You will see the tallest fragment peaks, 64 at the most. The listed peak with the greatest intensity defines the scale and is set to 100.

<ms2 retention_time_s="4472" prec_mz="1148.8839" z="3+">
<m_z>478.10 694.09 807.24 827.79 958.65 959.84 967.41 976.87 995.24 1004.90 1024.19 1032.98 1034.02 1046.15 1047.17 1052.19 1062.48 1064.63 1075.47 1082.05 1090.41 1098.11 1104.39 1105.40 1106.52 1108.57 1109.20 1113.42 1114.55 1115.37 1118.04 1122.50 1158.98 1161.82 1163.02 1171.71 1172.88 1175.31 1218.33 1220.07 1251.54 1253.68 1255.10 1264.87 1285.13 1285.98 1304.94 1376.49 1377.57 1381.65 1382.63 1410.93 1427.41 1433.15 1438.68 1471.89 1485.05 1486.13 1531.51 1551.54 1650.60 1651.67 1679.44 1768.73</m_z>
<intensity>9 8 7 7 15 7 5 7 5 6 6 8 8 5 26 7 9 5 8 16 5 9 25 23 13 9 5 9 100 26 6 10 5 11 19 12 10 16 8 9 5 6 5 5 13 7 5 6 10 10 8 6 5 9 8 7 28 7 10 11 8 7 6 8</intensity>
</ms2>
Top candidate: [+57.0215]-GYSFGHPSSVAGEVVFNTGLGGYPEALTDPAYK
Reliability: very weak, 15%
Lower-ranked matches: [+57.0215]-GYSFGHPSSVAGEVVFNTGLGGYPEAITDPAYK - very weak, 15%
The sequence fits with Ile and with Leu.
Assigned peaks (first sequence): 478.10 (y4), 694.09 (y6), 807.24 (y7), 1104.39 (y10), 1161.82 (b23-H2O(2+)), 1220.07 (b24(2+)), 1381.65 (y13), 1382.63 (y13 iso1), 1438.68 (y28(2+)), 1531.51 (b15), 1551.54 (y15)

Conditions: The sample: material: liver. Digestion: trypsin. Fragmentation type: CID. Fragments were measured at unit resolution, so match them within 0.5 m/z.